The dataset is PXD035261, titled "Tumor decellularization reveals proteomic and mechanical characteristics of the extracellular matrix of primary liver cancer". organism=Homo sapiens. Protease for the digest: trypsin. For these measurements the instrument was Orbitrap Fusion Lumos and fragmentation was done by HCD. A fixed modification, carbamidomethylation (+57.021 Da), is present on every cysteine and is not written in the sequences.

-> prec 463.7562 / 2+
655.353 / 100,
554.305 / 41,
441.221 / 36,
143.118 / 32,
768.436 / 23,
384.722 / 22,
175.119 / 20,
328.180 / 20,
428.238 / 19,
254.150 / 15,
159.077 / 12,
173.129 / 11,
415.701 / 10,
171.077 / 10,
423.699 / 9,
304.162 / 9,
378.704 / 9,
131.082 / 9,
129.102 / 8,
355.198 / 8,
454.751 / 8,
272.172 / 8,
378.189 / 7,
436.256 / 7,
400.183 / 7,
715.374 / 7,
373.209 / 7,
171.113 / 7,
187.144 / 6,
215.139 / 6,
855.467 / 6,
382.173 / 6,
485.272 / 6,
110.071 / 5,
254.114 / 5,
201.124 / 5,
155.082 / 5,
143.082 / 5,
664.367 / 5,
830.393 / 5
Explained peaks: {"imm(H)": 110.07, "a2": 131.08, "b2": 159.08, "internal-SI-CO": 173.13, "y1": 175.12, "internal-IT-CO": 187.14, "internal-SI": 201.12, "internal-IT": 215.14, "b3-H2O": 254.15, "y2": 304.16, "y5++": 328.18, "b4-H2O": 355.20, "b4": 373.21, "y6++": 384.72, "y7++": 428.24, "y3": 441.22, "precursor-H2O++": 454.75, "y4": 554.31, "y5": 655.35, "y6": 768.44, "y7": 855.47}
Putative peptide: ASITLHER
ID confidence: confident
Mass error: -0.3 ppm | Explained intensity: 71% | Cleavages seen: 7 of 7 | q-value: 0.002 | Organism: Homo sapiens | Measured neutral mass: 925.498 Da | Order taken from the database: none